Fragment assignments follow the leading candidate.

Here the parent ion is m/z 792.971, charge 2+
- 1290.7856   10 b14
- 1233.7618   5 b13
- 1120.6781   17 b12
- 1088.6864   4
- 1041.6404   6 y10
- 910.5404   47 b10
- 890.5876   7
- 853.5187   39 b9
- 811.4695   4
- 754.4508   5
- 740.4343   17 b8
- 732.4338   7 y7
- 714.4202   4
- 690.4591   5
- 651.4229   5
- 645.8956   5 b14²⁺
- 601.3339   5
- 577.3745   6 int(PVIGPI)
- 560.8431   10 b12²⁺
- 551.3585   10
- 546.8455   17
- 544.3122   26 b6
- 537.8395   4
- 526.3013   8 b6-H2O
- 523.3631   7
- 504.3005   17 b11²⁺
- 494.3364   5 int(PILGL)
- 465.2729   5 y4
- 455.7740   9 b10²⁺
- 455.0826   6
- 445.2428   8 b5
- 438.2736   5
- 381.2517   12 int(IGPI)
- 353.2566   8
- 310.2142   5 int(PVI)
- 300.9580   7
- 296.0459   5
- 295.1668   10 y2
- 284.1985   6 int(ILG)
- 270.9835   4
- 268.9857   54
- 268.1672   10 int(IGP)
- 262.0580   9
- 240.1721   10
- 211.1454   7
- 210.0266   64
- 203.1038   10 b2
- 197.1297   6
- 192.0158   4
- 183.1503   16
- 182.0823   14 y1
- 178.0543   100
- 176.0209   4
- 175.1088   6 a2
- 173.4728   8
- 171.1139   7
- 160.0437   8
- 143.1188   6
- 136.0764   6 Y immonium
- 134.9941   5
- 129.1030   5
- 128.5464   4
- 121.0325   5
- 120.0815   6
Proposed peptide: TTGGKVPVIGPILGLY (confidence 99%)
PTMs: none; Chemical formula: C75H125N17O20; Calculated mass: 1583.9287 Da; Matched intensity: 43%; Backbone bonds with an ion: 11 of 15; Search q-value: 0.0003; From protein: Putative hydroxylamine oxidoreductase hao (hao, Q1Q5N7); Order not shown by the fragments: G3-K5, P7-V8

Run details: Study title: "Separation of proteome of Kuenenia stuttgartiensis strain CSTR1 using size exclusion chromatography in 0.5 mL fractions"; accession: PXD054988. Species sampled: Candidatus Kuenenia stuttgartensis. The peptides result from digestion with trypsin. Acquired on Orbitrap Fusion with HCD.